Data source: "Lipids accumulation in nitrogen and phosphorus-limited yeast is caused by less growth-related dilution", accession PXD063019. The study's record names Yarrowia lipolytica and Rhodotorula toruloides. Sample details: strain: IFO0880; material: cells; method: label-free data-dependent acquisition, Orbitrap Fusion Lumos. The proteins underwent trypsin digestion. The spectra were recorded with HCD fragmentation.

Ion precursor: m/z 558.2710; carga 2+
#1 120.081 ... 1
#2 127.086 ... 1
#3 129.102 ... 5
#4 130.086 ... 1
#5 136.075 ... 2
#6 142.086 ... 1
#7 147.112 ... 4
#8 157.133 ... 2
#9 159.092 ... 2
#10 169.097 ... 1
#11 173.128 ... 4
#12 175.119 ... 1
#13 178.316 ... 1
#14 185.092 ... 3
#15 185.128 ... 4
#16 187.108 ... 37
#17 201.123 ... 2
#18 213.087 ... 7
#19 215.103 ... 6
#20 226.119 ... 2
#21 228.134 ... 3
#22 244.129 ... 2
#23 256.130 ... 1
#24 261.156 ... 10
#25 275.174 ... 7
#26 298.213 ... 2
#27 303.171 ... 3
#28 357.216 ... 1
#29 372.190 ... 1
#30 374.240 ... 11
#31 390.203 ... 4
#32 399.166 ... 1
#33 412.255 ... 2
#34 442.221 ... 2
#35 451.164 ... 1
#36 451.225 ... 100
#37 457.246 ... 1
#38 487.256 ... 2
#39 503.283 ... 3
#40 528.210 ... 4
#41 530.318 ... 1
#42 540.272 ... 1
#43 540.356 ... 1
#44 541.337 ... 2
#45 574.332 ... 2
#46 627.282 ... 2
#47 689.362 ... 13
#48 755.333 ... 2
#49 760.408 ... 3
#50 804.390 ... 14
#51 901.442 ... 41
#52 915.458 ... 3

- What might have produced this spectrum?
  1. DVPDWEVGAK, confident, 99%

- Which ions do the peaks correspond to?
  129.102: y1-H2O
130.086: y1-NH3
147.112: y1
159.092: imm(W)
185.092: PD-CO internal
187.108: a2
201.123: y2-NH3
213.087: PD internal
215.103: b2
228.134: VGA internal
275.174: y3
357.216: y4-NH3
374.240: y4
399.166: PDW internal
442.221: y8-H2O++
451.225: y8++
503.283: y5
528.210: PDWE internal
627.282: PDWEV internal
689.362: y6
804.390: y7
901.442: y8

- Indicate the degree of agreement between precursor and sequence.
  The error is -1.8 ppm relative to the theoretical m/z of 558.2720.

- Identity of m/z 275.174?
  m/z 275.174 is assigned as y3, that is, the last 3 residues (GAK), charge 1+.

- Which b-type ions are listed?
  b2.